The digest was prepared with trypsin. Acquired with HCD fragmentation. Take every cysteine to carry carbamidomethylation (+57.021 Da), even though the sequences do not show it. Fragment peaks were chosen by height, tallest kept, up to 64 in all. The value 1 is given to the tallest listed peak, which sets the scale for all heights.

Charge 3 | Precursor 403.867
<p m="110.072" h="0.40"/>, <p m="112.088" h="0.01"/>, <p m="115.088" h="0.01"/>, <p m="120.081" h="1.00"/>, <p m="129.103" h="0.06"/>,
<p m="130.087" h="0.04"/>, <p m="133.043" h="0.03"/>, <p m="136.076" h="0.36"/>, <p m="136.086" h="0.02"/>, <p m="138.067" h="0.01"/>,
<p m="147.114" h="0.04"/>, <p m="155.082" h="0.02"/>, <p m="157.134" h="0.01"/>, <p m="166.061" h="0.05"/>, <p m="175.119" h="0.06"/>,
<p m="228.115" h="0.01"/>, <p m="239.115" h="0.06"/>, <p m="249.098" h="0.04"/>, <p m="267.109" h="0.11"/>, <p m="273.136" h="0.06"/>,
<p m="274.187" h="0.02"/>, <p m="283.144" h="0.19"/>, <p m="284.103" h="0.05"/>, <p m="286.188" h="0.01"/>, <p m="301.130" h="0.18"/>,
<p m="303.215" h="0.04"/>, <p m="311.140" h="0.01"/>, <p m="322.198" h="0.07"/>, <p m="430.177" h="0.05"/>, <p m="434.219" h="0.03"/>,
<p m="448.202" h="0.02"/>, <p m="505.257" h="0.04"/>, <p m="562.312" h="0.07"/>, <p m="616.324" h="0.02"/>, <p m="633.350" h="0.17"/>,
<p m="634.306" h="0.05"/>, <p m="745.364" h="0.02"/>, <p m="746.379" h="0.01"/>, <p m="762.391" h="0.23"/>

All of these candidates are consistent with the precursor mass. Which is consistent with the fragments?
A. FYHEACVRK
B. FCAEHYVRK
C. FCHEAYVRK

Result: A, FYHEACVRK. Matching the b and y ions to the spectrum gives 7 for A, 2 for B and 2 for C.

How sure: firm
What each peak is:
110.07: imm. H
112.09: imm. R-NH3
120.08: imm. F
129.10: y1-H2O
130.09: y1-NH3
133.04: imm. C(cam)
136.08: imm. Y
147.11: y1
239.12: HE-CO internal
249.10: HE-H2O internal
267.11: HE internal
273.14: YH-CO internal
283.14: a2
286.19: y2-NH3
301.13: YH internal
303.22: y2
311.14: b2
448.20: b3
562.31: y4
616.32: y5-NH3
633.35: y5
745.36: y6-NH3
762.39: y6